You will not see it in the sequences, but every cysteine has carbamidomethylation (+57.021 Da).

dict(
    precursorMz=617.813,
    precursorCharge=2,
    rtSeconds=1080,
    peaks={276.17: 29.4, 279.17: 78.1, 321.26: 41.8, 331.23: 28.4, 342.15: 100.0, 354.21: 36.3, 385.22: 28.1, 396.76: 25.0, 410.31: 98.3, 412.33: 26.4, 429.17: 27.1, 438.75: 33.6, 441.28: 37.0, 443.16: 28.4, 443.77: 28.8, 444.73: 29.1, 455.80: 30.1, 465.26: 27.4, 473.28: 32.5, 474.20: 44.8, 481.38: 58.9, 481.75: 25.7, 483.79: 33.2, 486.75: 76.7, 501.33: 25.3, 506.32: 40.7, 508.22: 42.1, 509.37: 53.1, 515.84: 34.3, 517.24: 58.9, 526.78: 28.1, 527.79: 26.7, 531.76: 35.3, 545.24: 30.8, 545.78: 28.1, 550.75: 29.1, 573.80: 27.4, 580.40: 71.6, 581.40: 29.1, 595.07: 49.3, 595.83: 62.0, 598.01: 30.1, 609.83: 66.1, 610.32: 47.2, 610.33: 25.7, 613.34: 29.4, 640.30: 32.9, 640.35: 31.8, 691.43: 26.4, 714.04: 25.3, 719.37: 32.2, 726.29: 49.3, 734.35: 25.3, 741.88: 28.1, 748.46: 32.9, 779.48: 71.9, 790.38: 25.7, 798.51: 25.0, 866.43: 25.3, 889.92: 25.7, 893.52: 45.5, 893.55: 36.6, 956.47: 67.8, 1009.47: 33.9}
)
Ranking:
- PKIAVAAQNCY (high)
Intensity explained: 24%; Cleavages seen: 6 of 10; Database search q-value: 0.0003; Protein's organism: Homo sapiens; Observed mass: 1233.611 Da; Specificity: one end was not made by the enzyme; Stretches of unproven order: P1-K2, I3-A4, A7-Q8, C10-Y11
What each peak is: 321.26 [b3-H2O], 342.15 [y2], 410.31 [b4], 509.37 [b5], 580.40 [b6], 581.40 [b6 M+1], 726.29 [y6], 779.48 [b8], 893.52 [b9], 1009.47 [y9]

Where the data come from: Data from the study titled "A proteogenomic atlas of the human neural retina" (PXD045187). The sample under study is from Homo sapiens. Sample conditions: material: neural retina; clinical group: healthy (no visual impairment). Protease for the digest: chymotrypsin. The spectra were recorded on timsTOF Pro 2. Fragment masses are of low resolution, good to about 0.5 m/z.